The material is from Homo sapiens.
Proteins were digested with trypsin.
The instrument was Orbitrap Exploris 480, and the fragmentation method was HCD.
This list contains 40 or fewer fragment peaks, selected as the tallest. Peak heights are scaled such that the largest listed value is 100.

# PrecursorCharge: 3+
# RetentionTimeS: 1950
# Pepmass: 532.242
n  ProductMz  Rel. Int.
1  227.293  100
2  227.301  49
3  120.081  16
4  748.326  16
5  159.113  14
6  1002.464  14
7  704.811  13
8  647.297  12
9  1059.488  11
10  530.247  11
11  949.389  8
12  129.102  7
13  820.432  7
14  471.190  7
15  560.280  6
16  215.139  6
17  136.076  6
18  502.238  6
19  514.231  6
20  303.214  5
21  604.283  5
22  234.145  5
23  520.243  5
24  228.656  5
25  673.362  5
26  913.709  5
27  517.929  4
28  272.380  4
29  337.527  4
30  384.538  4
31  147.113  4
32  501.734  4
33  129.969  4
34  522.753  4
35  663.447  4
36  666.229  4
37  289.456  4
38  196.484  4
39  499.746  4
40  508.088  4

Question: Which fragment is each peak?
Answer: imm F 120.08 | y(1)-18 129.10 | y(1) 147.11 | a(2) 159.11 | y(2) 303.21 | y(8)^2 501.73 | y(9)^2 530.25 | y(11)^2 647.30 | y(12)^2 704.81 | y(13)^2 748.33 | y(8) 1002.46 | y(9) 1059.49

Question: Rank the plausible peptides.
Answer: VSDSFGPGEWDDRK
ID confidence: 99%

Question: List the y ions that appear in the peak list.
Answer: y1, y2, y8, y9, y11, y12 and y13.

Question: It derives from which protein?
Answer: Protein lifeguard 3 (TMBIM1, Q969X1), residues 80 to 93.

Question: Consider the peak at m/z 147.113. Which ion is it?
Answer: Ion: y(1). m/z: 147.113. Corresponds to the last residue (K), charge 1+.

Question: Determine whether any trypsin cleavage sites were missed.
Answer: 1, located after R13.